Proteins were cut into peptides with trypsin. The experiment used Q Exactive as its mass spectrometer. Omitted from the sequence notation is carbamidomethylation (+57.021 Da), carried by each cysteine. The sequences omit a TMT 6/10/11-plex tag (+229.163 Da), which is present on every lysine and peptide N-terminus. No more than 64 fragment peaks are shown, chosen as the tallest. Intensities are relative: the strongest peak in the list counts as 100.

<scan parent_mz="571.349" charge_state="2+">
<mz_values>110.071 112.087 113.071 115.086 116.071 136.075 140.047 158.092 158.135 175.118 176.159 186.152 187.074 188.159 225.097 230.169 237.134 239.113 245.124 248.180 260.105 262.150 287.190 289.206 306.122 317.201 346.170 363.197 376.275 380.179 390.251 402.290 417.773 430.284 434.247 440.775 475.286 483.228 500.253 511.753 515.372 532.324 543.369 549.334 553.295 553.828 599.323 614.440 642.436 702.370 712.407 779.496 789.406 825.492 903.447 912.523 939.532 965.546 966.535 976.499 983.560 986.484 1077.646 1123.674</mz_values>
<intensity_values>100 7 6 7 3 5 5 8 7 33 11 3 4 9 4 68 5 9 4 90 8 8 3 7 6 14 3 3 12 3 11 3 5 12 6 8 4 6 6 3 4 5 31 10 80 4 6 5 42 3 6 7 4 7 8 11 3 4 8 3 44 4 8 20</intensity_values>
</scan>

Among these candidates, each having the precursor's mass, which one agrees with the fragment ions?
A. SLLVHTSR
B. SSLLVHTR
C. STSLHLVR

The answer is A, SLLVHTSR.

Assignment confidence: 99%
Labelled peaks:
110.071 Imm-H
112.087 Imm-R-NH3
158.092 y1-NH3
175.118 y1
230.169 cleaved tag
245.124 y2-NH3
262.150 y2
289.206 a1
317.201 b1
346.170 y3-NH3
363.197 y3
390.251 b5^2+
402.290 a2
430.284 b2
440.775 b6^2+
475.286 b7-H2O^2+
483.228 y4-NH3
500.253 y4
515.372 a3
543.369 b3
599.323 y5
614.440 a4
642.436 b4
712.407 y6
779.496 b5
825.492 y7